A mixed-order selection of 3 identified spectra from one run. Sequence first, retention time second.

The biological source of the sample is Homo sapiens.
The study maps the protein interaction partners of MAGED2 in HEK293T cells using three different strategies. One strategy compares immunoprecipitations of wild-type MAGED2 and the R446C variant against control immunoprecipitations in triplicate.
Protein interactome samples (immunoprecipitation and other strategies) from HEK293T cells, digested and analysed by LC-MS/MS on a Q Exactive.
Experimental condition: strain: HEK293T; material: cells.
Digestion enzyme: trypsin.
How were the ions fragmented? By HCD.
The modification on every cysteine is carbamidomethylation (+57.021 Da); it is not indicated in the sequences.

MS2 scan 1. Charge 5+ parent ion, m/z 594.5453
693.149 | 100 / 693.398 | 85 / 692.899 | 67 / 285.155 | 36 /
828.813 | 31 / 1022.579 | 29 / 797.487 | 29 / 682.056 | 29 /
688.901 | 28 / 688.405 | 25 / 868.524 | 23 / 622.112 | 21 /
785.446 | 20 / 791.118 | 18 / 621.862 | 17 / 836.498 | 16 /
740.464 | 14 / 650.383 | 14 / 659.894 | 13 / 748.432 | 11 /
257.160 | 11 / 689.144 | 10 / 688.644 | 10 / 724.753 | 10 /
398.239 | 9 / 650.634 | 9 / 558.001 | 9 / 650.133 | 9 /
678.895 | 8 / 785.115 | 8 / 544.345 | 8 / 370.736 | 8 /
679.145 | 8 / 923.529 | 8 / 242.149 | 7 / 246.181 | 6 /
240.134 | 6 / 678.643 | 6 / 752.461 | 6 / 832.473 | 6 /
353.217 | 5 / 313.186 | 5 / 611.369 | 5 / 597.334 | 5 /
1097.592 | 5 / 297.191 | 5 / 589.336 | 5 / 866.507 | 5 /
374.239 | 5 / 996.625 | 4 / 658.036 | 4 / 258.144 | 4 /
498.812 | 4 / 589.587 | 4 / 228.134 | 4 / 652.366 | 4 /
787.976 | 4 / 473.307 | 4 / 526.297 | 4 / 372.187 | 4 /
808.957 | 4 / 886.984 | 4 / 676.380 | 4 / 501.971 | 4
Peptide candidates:
#1 SLGNILQAKPTSSPAKGPPQKAGPVAVQVK (99%)
Assignments:
693.149 | 100 "unassigned" / 693.398 | 85 "unassigned" / 692.899 | 67 "unassigned" / 285.155 | 36 "LGN internal" /
828.813 | 31 "y25^3" / 1022.579 | 29 "y21^2" / 797.487 | 29 "y8" / 682.056 | 29 "y21^3" /
688.901 | 28 "y14^2 13C" / 688.405 | 25 "y14^2" / 868.524 | 23 "y9" / 622.112 | 21 "unassigned" /
785.446 | 20 "unassigned" / 791.118 | 18 "y24^3" / 621.862 | 17 "unassigned" / 836.498 | 16 "y17^2" /
740.464 | 14 "y7" / 650.383 | 14 "unassigned" / 659.894 | 13 "y13^2" / 748.432 | 11 "y23^3" /
257.160 | 11 "AKG internal" / 689.144 | 10 "unassigned" / 688.644 | 10 "unassigned" / 724.753 | 10 "unassigned" /
398.239 | 9 "LGNI internal" / 650.634 | 9 "unassigned" / 558.001 | 9 "y17^3" / 650.133 | 9 "unassigned" /
678.895 | 8 "unassigned" / 785.115 | 8 "unassigned" / 544.345 | 8 "y5" / 370.736 | 8 "y7^2" /
679.145 | 8 "unassigned" / 923.529 | 8 "y19^2" / 242.149 | 7 "unassigned" / 246.181 | 6 "y2" /
240.134 | 6 "b3-H2O" / 678.643 | 6 "unassigned" / 752.461 | 6 "unassigned" / 832.473 | 6 "unassigned" /
353.217 | 5 "unassigned" / 313.186 | 5 "LQA internal" / 611.369 | 5 "y12^2" / 597.334 | 5 "b12-NH3^2" /
1097.592 | 5 "unassigned" / 297.191 | 5 "AKP internal" / 589.336 | 5 "unassigned" / 866.507 | 5 "y26^3" /
374.239 | 5 "y3" / 996.625 | 4 "y10" / 658.036 | 4 "unassigned" / 258.144 | 4 "b3" /
498.812 | 4 "y10^2" / 589.587 | 4 "unassigned" / 228.134 | 4 "unassigned" / 652.366 | 4 "unassigned" /
787.976 | 4 "y16^2" / 473.307 | 4 "y4" / 526.297 | 4 "unassigned" / 372.187 | 4 "b4" /
808.957 | 4 "unassigned" / 886.984 | 4 "unassigned" / 676.380 | 4 "unassigned" / 501.971 | 4 "y15^3"
tR = 25.3 min

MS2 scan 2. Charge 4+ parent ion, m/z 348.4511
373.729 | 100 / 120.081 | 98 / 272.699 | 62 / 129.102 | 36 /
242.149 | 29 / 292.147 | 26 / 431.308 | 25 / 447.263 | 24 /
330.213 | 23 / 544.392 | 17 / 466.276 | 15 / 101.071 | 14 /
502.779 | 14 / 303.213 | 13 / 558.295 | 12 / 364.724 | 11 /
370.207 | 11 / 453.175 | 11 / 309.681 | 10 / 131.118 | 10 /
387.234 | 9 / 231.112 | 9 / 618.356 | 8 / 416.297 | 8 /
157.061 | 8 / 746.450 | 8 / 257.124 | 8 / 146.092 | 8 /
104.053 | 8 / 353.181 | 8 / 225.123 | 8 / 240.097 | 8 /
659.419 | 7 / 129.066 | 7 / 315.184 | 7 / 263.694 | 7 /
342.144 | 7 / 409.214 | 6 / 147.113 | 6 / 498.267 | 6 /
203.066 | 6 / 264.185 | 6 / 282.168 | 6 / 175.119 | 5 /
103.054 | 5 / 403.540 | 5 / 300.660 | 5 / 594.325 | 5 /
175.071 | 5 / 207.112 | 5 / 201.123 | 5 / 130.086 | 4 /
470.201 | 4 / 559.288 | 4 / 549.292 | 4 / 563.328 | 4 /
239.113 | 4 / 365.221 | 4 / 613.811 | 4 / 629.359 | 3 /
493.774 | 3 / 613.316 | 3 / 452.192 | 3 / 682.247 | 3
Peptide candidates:
#1 IQQQFSDLKRK (99%)
Assignments:
373.729 | 100 "y6^2" / 120.081 | 98 "imm. F" / 272.699 | 62 "y4^2" / 129.102 | 36 "y1-H2O" /
242.149 | 29 "b2" / 292.147 | 26 "unassigned" / 431.308 | 25 "y3" / 447.263 | 24 "y7^2" /
330.213 | 23 "y5^2" / 544.392 | 17 "y4" / 466.276 | 15 "unassigned" / 101.071 | 14 "imm. Q" /
502.779 | 14 "y8-NH3^2" / 303.213 | 13 "y2" / 558.295 | 12 "unassigned" / 364.724 | 11 "y6-H2O^2" /
370.207 | 11 "b3" / 453.175 | 11 "unassigned" / 309.681 | 10 "unassigned" / 131.118 | 10 "unassigned" /
387.234 | 9 "unassigned" / 231.112 | 9 "unassigned" / 618.356 | 8 "unassigned" / 416.297 | 8 "unassigned" /
157.061 | 8 "unassigned" / 746.450 | 8 "y6" / 257.124 | 8 "QQ internal" / 146.092 | 8 "unassigned" /
104.053 | 8 "unassigned" / 353.181 | 8 "b3-NH3" / 225.123 | 8 "b2-NH3" / 240.097 | 8 "unassigned" /
659.419 | 7 "y5" / 129.066 | 7 "unassigned" / 315.184 | 7 "unassigned" / 263.694 | 7 "unassigned" /
342.144 | 7 "unassigned" / 409.214 | 6 "unassigned" / 147.113 | 6 "y1" / 498.267 | 6 "b4" /
203.066 | 6 "SD internal" / 264.185 | 6 "y4-NH3^2" / 282.168 | 6 "unassigned" / 175.119 | 5 "unassigned" /
103.054 | 5 "unassigned" / 403.540 | 5 "unassigned" / 300.660 | 5 "unassigned" / 594.325 | 5 "unassigned" /
175.071 | 5 "SD-CO internal" / 207.112 | 5 "unassigned" / 201.123 | 5 "unassigned" / 130.086 | 4 "y1-NH3" /
470.201 | 4 "unassigned" / 559.288 | 4 "unassigned" / 549.292 | 4 "unassigned" / 563.328 | 4 "unassigned" /
239.113 | 4 "unassigned" / 365.221 | 4 "unassigned" / 613.811 | 4 "unassigned" / 629.359 | 3 "unassigned" /
493.774 | 3 "unassigned" / 613.316 | 3 "unassigned" / 452.192 | 3 "unassigned" / 682.247 | 3 "unassigned"
tR = 17.4 min

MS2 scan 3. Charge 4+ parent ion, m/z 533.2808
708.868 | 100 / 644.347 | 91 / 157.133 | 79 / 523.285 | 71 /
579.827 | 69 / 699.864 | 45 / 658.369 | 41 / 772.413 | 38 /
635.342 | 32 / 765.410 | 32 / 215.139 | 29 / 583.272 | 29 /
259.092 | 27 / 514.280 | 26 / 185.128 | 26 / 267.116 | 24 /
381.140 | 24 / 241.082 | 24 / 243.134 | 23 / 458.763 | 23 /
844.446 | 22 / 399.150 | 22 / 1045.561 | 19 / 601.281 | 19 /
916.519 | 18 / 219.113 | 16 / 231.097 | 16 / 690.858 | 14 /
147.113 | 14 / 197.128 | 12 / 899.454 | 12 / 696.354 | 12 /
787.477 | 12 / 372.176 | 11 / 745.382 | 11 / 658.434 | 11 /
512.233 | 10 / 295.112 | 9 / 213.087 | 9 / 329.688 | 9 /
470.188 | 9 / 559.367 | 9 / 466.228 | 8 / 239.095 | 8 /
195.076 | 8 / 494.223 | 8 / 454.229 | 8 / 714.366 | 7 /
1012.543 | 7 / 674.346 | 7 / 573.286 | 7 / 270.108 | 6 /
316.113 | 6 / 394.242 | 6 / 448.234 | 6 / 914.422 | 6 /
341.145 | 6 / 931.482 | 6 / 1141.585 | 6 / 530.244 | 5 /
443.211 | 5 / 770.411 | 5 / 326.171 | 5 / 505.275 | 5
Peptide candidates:
#1 AIEEGTLEEIEEEVRQKK (99%)
Assignments:
708.868 | 100 "y11^2" / 644.347 | 91 "y10^2" / 157.133 | 79 "a2" / 523.285 | 71 "y8^2" /
579.827 | 69 "y9^2" / 699.864 | 45 "y11-H2O^2" / 658.369 | 41 "unassigned" / 772.413 | 38 "unassigned" /
635.342 | 32 "y10-H2O^2" / 765.410 | 32 "y12^2" / 215.139 | 29 "TL internal" / 583.272 | 29 "b6-H2O" /
259.092 | 27 "EE internal" / 514.280 | 26 "y8-H2O^2" / 185.128 | 26 "b2" / 267.116 | 24 "unassigned" /
381.140 | 24 "unassigned" / 241.082 | 24 "EE-H2O internal" / 243.134 | 23 "IE internal" / 458.763 | 23 "y7^2" /
844.446 | 22 "y14^2" / 399.150 | 22 "unassigned" / 1045.561 | 19 "y8" / 601.281 | 19 "b6" /
916.519 | 18 "y7" / 219.113 | 16 "unassigned" / 231.097 | 16 "EE-CO internal" / 690.858 | 14 "unassigned" /
147.113 | 14 "y1" / 197.128 | 12 "TL-H2O internal" / 899.454 | 12 "unassigned" / 696.354 | 12 "b7-H2O" /
787.477 | 12 "y6" / 372.176 | 11 "IEE internal" / 745.382 | 11 "unassigned" / 658.434 | 11 "y5" /
512.233 | 10 "unassigned" / 295.112 | 9 "unassigned" / 213.087 | 9 "unassigned" / 329.688 | 9 "unassigned" /
470.188 | 9 "unassigned" / 559.367 | 9 "y4" / 466.228 | 8 "unassigned" / 239.095 | 8 "unassigned" /
195.076 | 8 "unassigned" / 494.223 | 8 "unassigned" / 454.229 | 8 "unassigned" / 714.366 | 7 "b7" /
1012.543 | 7 "unassigned" / 674.346 | 7 "unassigned" / 573.286 | 7 "a6" / 270.108 | 6 "unassigned" /
316.113 | 6 "EEG internal" / 394.242 | 6 "y6^2" / 448.234 | 6 "unassigned" / 914.422 | 6 "unassigned" /
341.145 | 6 "unassigned" / 931.482 | 6 "unassigned" / 1141.585 | 6 "unassigned" / 530.244 | 5 "unassigned" /
443.211 | 5 "b4" / 770.411 | 5 "unassigned" / 326.171 | 5 "unassigned" / 505.275 | 5 "unassigned"
tR = 30.8 min